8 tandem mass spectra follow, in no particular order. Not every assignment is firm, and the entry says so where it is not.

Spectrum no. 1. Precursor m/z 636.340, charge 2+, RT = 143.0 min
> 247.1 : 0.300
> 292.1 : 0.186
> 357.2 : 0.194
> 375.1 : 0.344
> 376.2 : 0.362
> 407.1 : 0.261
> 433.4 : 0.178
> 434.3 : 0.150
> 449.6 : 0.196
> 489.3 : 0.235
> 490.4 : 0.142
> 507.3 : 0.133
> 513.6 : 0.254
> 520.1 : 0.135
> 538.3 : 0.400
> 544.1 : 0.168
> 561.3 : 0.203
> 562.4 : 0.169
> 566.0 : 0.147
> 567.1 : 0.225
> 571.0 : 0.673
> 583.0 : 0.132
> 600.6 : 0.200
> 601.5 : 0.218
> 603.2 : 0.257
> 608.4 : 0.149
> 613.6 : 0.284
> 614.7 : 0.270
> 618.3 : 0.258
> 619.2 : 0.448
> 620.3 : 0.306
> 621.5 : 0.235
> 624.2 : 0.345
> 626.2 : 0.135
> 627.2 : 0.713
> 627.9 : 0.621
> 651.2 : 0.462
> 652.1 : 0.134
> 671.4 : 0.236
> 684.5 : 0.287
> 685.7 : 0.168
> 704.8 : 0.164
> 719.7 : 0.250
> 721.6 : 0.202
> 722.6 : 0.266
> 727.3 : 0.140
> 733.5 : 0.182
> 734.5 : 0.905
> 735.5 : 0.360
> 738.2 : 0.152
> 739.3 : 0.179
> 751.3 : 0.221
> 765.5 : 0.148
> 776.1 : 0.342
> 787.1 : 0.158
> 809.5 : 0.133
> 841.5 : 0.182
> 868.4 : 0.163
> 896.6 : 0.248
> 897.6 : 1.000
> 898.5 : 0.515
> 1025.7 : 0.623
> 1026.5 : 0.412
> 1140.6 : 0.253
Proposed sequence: (tmt)-YDLLYQDI
Match confidence: 0.70
Close rivals: another sequence or form (0.30)
What each peak is:
- y2, 247.1
- y3-H2O, 357.2
- y3, 375.1
- y4, 538.3
- prec-H2O++, 627.2
- b4, 734.5
- b4 isotope, 735.5
- b5, 897.6
- b5 isotope, 898.5
- b6, 1025.7
- b6 isotope, 1026.5
- b7, 1140.6

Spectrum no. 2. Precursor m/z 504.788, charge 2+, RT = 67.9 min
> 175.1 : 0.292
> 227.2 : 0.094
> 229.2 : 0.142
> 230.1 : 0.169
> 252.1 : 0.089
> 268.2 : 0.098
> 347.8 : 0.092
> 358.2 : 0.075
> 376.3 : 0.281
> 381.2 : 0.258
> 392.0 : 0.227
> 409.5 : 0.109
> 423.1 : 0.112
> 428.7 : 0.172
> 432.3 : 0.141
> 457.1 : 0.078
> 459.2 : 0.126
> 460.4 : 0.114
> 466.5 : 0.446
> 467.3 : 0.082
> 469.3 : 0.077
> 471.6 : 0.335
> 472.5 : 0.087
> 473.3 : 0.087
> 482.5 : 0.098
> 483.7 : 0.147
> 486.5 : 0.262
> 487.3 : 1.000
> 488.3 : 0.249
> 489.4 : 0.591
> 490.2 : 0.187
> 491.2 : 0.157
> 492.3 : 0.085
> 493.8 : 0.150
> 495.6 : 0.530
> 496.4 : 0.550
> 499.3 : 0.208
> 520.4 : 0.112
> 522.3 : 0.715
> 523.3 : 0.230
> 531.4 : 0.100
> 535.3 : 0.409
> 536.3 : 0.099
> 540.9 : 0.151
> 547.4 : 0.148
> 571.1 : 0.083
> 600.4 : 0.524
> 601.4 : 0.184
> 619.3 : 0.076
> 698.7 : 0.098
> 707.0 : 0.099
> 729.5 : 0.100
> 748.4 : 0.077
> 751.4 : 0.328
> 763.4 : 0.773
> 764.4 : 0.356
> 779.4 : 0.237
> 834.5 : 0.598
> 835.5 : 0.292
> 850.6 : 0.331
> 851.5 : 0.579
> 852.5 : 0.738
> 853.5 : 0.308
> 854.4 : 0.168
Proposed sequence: (tmt)-GAELYAR
Match confidence: 0.55
Close rivals: another sequence or form (0.45)
What each peak is:
- y1, 175.1
- b2, 358.2
- b3-H2O, 469.3
- b3, 487.3
- b3 isotope, 488.3
- prec-H2O++, 495.6
- y4, 522.3
- y4 isotope, 523.3
- b4, 600.4
- b4 isotope, 601.4
- b5, 763.4
- b5 isotope, 764.4
- b6, 834.5
- b6 isotope, 835.5

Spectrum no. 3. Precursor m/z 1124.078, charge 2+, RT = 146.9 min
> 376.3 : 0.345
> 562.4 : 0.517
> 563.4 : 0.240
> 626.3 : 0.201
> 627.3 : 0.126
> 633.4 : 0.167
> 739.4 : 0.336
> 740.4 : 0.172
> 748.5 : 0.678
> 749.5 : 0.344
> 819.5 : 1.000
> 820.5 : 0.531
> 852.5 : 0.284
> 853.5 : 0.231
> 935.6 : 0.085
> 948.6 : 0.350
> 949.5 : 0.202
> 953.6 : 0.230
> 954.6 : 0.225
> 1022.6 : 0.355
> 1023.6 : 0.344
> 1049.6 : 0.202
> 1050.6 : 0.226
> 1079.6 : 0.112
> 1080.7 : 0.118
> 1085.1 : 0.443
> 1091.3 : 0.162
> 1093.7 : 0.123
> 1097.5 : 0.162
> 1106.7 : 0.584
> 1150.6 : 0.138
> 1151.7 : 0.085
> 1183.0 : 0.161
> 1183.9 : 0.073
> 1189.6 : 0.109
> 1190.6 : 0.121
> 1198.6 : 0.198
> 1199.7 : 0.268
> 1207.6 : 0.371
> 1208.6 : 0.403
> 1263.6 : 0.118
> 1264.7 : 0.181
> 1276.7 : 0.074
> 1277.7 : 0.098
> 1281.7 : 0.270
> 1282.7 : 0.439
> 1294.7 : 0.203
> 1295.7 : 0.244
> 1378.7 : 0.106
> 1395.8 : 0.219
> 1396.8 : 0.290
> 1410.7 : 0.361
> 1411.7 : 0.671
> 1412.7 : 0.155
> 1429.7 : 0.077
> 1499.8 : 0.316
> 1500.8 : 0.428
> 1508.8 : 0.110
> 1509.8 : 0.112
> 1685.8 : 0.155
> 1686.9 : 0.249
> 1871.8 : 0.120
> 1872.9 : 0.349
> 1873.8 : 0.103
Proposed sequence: no peptide assigned

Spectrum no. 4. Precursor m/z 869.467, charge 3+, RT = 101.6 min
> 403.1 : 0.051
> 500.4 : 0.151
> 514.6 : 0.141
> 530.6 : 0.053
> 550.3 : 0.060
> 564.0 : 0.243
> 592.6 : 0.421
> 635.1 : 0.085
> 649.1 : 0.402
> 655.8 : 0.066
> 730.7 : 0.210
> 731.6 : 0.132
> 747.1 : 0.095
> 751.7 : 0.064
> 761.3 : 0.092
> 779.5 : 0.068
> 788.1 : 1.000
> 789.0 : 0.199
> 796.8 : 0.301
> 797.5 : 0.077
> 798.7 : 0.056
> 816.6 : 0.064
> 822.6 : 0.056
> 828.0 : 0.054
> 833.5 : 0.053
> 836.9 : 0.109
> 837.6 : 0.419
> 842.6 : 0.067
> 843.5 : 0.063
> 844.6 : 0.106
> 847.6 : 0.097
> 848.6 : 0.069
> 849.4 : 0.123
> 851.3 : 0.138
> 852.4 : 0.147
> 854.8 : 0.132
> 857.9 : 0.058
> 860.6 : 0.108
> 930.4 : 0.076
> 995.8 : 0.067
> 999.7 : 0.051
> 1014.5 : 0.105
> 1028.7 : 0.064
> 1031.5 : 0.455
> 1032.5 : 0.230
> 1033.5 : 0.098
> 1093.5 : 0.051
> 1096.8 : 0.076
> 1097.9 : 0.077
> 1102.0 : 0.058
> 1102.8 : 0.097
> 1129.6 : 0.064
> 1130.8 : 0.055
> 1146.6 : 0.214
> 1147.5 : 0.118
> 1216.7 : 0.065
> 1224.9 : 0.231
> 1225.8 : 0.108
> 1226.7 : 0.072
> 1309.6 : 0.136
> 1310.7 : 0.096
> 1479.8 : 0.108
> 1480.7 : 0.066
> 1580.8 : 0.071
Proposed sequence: unknown

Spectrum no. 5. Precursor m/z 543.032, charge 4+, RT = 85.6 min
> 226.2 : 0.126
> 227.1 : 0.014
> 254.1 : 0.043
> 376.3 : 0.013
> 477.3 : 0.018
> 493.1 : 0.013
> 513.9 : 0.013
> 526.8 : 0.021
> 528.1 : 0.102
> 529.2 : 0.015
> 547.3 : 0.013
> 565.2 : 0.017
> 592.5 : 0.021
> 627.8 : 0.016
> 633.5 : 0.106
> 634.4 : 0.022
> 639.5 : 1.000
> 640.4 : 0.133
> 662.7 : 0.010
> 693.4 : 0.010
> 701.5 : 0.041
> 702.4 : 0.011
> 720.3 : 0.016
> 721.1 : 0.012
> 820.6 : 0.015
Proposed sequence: no reliable match

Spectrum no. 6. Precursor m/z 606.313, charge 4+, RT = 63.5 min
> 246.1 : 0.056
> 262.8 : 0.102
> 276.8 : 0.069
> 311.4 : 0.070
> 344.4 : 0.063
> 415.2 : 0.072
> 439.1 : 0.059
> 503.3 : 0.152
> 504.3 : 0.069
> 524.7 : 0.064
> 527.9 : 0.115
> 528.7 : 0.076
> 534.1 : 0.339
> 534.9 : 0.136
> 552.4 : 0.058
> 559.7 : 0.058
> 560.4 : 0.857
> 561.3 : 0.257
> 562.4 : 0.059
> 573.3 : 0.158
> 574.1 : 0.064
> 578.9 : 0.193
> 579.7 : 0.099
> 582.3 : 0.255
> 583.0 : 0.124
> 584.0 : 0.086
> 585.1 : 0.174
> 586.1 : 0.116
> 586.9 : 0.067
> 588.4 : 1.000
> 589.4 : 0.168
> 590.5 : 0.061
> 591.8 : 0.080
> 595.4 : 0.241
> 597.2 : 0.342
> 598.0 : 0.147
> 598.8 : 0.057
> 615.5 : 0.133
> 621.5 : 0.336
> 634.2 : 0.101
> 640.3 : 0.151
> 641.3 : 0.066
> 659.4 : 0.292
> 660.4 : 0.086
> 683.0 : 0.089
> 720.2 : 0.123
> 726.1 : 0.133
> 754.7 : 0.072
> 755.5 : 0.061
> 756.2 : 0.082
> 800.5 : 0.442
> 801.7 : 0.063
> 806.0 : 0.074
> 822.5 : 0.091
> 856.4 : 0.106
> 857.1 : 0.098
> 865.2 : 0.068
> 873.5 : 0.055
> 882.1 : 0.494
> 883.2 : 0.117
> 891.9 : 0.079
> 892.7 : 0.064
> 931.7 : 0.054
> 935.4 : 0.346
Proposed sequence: no reliable match

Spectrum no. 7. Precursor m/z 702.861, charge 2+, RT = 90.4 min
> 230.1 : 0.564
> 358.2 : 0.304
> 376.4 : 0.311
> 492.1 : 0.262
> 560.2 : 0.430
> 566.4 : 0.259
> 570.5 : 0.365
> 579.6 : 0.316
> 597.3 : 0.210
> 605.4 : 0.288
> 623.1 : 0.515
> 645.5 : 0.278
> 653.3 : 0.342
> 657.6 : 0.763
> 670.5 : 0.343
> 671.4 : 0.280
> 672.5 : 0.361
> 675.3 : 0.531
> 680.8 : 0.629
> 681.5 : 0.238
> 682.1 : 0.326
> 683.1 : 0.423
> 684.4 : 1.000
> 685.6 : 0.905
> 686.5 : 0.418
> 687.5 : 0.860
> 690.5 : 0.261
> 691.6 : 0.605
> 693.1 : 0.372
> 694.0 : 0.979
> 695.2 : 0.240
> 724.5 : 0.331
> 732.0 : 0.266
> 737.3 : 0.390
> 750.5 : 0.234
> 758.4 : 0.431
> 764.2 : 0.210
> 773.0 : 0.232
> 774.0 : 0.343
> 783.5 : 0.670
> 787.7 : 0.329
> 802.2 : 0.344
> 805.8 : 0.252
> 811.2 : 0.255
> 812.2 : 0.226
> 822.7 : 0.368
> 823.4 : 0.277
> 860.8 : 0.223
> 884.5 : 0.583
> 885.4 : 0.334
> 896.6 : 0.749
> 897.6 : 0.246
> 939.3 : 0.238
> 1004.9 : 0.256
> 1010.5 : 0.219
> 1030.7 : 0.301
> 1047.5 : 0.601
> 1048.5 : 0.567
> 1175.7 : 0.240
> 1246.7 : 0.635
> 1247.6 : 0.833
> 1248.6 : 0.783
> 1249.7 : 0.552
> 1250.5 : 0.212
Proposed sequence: (tmt)-QYYVLC(cam)SSR
Match confidence: 0.75
Close rivals: another sequence or form (0.25)
What each peak is:
- b1, 358.2
- y4-NH3, 492.1
- b3, 684.4
- prec-H2O++, 694.0
- b4, 783.5
- y7, 884.5
- y7 isotope, 885.4
- b5, 896.6
- b5 isotope, 897.6
- y8, 1047.5

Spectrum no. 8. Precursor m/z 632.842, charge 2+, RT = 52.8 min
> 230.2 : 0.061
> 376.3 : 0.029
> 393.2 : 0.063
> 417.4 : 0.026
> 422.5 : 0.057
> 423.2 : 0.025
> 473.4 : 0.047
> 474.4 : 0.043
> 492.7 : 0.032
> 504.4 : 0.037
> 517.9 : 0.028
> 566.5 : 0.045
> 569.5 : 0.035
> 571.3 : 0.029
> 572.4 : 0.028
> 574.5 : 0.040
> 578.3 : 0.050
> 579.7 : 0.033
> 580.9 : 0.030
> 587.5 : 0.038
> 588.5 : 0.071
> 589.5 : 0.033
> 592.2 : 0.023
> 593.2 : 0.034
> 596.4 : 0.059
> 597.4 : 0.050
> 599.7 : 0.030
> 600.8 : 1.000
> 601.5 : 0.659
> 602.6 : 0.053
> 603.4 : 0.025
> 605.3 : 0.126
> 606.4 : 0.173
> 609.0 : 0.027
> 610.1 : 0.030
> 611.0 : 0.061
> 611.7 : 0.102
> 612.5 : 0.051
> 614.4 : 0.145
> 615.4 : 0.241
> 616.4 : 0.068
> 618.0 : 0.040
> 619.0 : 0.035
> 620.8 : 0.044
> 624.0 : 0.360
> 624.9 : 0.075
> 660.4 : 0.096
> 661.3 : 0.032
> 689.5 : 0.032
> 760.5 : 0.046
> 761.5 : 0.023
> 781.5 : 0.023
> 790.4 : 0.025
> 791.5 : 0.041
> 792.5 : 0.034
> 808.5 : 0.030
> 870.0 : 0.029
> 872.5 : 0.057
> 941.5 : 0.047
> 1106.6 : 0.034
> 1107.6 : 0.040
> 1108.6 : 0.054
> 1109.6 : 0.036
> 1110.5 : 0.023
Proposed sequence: (tmt)-DEGETQK(tmt)
Match confidence: 0.40
Close rivals: another sequence or form (0.60)
What each peak is:
- y1, 376.3
- y2, 504.4
- y3, 605.3
- prec-H2O++, 624.0
- b4, 660.4
- b4 isotope, 661.3
- y5, 791.5

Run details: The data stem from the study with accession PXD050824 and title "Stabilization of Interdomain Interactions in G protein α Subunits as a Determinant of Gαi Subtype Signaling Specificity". organism=Homo sapiens. Proximity-labeling proteomics compared the interaction partners of the closely related G protein subunits Gαi1 and Gαi2 to explain why Gαi1 engages targets such as PDZ-RhoGEF more strongly. Labeled proteins were digested on bead, multiplexed with TMT 11-plex and fractionated, so each run mixes all conditions. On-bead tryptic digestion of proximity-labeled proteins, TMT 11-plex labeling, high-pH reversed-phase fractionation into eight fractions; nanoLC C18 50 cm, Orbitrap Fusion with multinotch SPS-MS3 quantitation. Protease for the digest: trypsin. The fragmentation method was CID, and the measurements were made on Orbitrap Fusion. The fragment scans are low resolution (about ±0.5 m/z).